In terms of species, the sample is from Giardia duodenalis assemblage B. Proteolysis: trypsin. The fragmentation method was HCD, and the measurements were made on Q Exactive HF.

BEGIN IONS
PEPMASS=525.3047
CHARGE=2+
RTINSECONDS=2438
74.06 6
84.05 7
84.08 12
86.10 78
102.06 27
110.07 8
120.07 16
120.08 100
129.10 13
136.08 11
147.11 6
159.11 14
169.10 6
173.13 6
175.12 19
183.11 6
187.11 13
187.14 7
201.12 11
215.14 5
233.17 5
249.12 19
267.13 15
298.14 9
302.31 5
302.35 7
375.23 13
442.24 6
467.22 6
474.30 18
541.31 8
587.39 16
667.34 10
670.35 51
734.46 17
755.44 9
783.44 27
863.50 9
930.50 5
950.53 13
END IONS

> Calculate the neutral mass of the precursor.
Multiplying (m/z − 1.00728) by 2 gives a neutral mass of 1048.595 Da.

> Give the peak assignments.
84.05	imm E-H2O
86.10	imm L/I
102.06	imm E
120.08	imm F
159.11	a_2
169.10	b_2-H2O
173.13	internal SL-CO
175.12	y_1
183.11	internal SL-H2O
187.11	b_2
201.12	internal SL
298.14	b_3-H2O
375.23	y_3
474.30	y_4
587.39	y_5
734.46	y_6
863.50	y_7
950.53	y_8

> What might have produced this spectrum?
VSEFLVSLR 99%